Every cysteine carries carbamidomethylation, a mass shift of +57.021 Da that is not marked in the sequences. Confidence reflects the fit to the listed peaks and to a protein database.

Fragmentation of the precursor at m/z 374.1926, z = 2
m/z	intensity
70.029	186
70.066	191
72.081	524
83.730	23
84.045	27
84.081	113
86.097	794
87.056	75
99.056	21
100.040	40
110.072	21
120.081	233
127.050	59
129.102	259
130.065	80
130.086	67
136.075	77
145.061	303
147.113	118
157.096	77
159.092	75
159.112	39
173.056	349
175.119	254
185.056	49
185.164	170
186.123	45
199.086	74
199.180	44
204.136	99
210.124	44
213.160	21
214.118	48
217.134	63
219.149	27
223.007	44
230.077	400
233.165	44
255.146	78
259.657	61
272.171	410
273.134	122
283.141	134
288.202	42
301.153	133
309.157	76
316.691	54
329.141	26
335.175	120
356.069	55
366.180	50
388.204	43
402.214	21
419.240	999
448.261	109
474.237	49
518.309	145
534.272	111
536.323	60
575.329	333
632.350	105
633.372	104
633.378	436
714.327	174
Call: N(+0.98)GGVFPR
Certainty: high
Theoretical neutral mass: 746.3711 Da
Precursor mass error: -0.7 ppm
Explained intensity: 52%
Bond coverage: 6 of 6
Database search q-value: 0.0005
Neutral mass: 746.371 Da
Order not shown by the fragments: none
Fragment ions: [(70.066, "immonium P"), (72.081, "immonium V"), (120.081, "immonium F"), (129.102, "internal-GV-CO"), (145.061, "a2"), (157.096, "internal-GV"), (173.056, "b2"), (175.119, "y1"), (214.118, "internal-GGV"), (230.077, "b3"), (255.146, "y2-NH3"), (259.657, "y4^2"), (272.171, "y2"), (402.214, "y3-NH3"), (419.240, "y3"), (518.309, "y4"), (575.329, "y5"), (632.350, "y6")]

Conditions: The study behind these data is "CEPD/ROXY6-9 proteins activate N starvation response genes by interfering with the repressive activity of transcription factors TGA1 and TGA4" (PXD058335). Taxon: Arabidopsis thaliana. The sample: strain: Col-0; material: root; treatment: biotin 150 µM, 1 h; extract: streptavidin pull-down of biotinylated proteins. Proteolysis was carried out with trypsin. The spectra were recorded on Q Exactive HF. The software merged each recognised isotope cluster into one peak at charge 1.